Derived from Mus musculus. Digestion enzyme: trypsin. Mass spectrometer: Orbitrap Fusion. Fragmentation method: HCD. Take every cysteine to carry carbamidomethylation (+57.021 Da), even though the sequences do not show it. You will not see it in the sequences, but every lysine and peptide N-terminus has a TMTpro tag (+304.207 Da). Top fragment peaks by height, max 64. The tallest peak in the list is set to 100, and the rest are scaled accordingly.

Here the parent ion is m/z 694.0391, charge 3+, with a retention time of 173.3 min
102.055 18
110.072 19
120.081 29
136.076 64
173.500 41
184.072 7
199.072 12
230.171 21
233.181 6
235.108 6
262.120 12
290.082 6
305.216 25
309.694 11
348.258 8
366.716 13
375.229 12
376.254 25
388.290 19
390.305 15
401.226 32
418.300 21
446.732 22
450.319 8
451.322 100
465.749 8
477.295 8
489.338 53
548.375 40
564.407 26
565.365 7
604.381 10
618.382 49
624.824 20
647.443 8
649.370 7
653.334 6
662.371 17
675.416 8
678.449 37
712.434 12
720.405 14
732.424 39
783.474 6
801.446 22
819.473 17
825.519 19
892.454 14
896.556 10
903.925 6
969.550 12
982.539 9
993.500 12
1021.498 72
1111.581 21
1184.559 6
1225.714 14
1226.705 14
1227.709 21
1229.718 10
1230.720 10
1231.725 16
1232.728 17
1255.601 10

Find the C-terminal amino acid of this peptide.
Lysine, written K.

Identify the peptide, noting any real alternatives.
AIENCEYAFNLK
Estimated confidence: 99%
Other contenders: none

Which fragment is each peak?
102.055	E immonium
120.081	F immonium
136.076	Y immonium
235.108	int YA
262.120	int FN
290.082	int CE
305.216	cleaved tag
348.258	a1
376.254	b1
451.322	y1
489.338	b2
564.407	y2
618.382	b3
678.449	y3
732.424	b4
825.519	y4
892.454	b5
896.556	y5
993.500	a6
1021.498	b6
1184.559	b7
1255.601	b8

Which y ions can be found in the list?
y1, y2, y3, y4 and y5.

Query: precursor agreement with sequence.
A theoretical m/z of 694.0391 puts the error at -0.1 ppm.